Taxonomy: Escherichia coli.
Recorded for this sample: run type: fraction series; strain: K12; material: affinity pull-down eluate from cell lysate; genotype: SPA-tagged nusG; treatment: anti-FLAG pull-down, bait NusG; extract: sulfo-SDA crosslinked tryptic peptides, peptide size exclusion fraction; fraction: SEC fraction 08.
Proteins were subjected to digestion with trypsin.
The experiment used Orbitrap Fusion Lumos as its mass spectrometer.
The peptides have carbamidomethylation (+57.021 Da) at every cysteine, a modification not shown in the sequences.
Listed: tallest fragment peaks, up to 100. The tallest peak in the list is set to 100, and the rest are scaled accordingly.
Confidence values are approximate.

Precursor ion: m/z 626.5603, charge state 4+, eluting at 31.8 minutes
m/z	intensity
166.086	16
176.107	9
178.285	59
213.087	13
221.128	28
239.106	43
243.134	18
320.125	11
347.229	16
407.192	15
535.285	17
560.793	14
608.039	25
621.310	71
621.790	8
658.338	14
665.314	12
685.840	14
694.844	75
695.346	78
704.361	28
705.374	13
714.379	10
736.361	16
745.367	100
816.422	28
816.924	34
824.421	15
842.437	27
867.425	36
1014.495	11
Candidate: IKYSPDYFTFGDVQHDKDTVK [fairly confident]
Modifications: none
Formula: C115H167N27O36
Theoretical neutral mass: 2502.2067 Da
Protein: Glucans biosynthesis protein G (mdoG, P67556)
Location: 106-126
Species: Escherichia coli
Precursor neutral mass: 2502.212 Da
Order taken from the database: I1-D6, G11-D12, V13-Q14, D16-D18, T19-K21
Fragment matches:
213.087 internal-PD
320.125 internal-FGD
347.229 y3
535.285 y9^2+
621.310 y11^2+
685.840 y12-18^2+
694.844 y12^2+
695.346 y12^2+ isotope
704.361 b6
705.374 y6
736.361 y13-18^2+
745.367 y13^2+
824.421 y7-18
842.437 y7
867.425 b7
1014.495 b8